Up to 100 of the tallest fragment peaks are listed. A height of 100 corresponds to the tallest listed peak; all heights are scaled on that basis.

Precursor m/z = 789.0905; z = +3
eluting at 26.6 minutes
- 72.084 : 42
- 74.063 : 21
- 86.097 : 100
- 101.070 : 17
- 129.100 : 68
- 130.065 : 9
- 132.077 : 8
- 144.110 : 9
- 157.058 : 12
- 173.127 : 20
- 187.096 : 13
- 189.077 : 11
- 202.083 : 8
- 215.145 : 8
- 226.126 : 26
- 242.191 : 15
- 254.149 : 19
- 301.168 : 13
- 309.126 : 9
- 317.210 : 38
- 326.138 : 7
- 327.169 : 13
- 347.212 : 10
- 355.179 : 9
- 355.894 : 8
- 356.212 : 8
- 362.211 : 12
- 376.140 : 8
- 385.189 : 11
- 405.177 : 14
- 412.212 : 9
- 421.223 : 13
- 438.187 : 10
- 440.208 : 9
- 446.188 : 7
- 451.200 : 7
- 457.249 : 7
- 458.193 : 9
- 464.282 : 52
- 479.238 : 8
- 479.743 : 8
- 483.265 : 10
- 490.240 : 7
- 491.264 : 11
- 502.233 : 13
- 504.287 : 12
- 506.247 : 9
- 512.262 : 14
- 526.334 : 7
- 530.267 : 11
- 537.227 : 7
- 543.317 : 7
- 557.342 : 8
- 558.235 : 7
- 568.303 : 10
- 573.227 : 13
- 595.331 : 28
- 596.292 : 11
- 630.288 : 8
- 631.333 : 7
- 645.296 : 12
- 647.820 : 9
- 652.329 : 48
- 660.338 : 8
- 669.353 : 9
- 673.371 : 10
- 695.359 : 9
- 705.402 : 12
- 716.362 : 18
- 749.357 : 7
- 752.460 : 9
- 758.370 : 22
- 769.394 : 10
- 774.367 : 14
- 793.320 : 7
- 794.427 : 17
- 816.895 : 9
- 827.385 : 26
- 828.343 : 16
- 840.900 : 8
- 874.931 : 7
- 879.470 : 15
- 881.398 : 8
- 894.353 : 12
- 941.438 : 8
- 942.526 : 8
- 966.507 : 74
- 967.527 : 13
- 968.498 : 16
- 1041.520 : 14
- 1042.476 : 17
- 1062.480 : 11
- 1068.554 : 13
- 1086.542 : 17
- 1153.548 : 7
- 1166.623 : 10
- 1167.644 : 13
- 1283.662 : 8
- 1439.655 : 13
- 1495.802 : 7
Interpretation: LKPQEFQGGTITVSNLGMFGIK
How sure: fairly high, 90%
PTMs: none | Molecular formula: C107H173N27O31S | Calculated mass: 2364.2512 Da | Intensity explained: 43% | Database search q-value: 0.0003 | Organism: Apis mellifera | Order not shown by the fragments: L1-K2, P3-T10, T12-V13, N15-L16, G20-K22
Peak annotations: 317.210 -> y3, 464.282 -> y4, 595.331 -> y5, 652.329 -> y6, 879.470 -> y8, 966.507 -> y9, 1166.623 -> y11, 242.191 -> b2, 1086.542 -> b10, 129.100 -> y1-18, 631.333 -> y12-18^2, 941.438 -> y18-17^2, 967.527 -> b9-18, 968.498 -> b9-17, 1068.554 -> b10-18, 1283.662 -> b12-17, 405.177 -> internal QEF, 502.233 -> internal PQEF, 630.288 -> internal PQEFQ, 72.084 -> imm. V, 86.097 -> imm. L/I, 101.070 -> imm. Q, 1167.644 -> y11+i

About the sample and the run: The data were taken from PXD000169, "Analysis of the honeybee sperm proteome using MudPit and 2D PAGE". The sample derives from Apis mellifera. Sample details: material: sperm; time: adult male, 2-3 weeks after emergence; method: MudPIT, strong cation exchange then C18, Agilent QTOF. For digestion, trypsin was used.